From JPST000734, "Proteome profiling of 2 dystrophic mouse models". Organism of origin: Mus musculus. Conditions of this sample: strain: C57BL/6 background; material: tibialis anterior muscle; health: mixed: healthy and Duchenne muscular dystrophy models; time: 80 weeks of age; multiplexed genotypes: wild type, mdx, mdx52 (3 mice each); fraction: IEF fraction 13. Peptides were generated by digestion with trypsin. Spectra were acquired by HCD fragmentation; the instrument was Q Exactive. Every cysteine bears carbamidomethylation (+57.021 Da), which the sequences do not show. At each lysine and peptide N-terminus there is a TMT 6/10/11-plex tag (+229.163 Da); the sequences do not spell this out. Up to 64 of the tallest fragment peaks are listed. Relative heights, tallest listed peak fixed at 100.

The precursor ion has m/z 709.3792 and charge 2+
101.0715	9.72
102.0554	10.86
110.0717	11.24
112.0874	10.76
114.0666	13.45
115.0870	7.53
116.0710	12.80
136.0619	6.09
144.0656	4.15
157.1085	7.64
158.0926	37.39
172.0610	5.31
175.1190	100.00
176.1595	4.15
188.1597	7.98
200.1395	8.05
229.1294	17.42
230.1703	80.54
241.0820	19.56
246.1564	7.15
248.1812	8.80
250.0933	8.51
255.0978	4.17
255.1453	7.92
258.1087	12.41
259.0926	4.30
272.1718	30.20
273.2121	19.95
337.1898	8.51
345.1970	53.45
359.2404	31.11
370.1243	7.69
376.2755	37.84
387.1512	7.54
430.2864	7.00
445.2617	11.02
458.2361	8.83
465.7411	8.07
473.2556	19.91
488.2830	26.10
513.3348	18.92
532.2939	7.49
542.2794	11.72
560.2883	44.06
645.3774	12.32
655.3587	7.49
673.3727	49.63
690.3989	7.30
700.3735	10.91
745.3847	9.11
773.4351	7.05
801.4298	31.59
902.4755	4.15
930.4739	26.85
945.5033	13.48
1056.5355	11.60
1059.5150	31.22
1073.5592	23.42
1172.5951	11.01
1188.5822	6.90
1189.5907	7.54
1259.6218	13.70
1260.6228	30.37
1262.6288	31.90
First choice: DQSLQEELAR (confidence 99%)
PTMs: only the fixed ones
Elemental formula: C56[13C]4H101N16[15N]O22
Calculated mass: 1416.7412 Da
Backbone bonds with an ion: 9 of 9
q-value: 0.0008
From protein: Alpha-actinin-2 (Actn2, Q9JI91)
Protein positions: 622-631
Observed mass: 1416.744 Da
Order not shown by the fragments: none
Labelled peaks: immonium Q = 101.0715, immonium E = 102.0554, immonium R-NH3 = 112.0874, y1-H2O = 157.1085, y1-NH3 = 158.0926, y1 = 175.1190, y2-NH3 = 229.1294, whole tag = 230.1703, int EE-H2O = 241.0820, y2 = 246.1564, int QE = 258.1087, int EE = 259.0926, b1 = 345.1970, y3 = 359.2404, int QEE = 387.1512, a2 = 445.2617, b2 = 473.2556, y4 = 488.2830, a3 = 532.2939, b3-H2O = 542.2794, b3 = 560.2883, a4 = 645.3774, b4-H2O = 655.3587, b4 = 673.3727, parent-H2O++ = 700.3735, y6 = 745.3847, a5 = 773.4351, b5 = 801.4298, a6 = 902.4755, b6 = 930.4739, y8 = 945.5033, y9-NH3 = 1056.5355, b7 = 1059.5150, y9 = 1073.5592, b8 = 1172.5951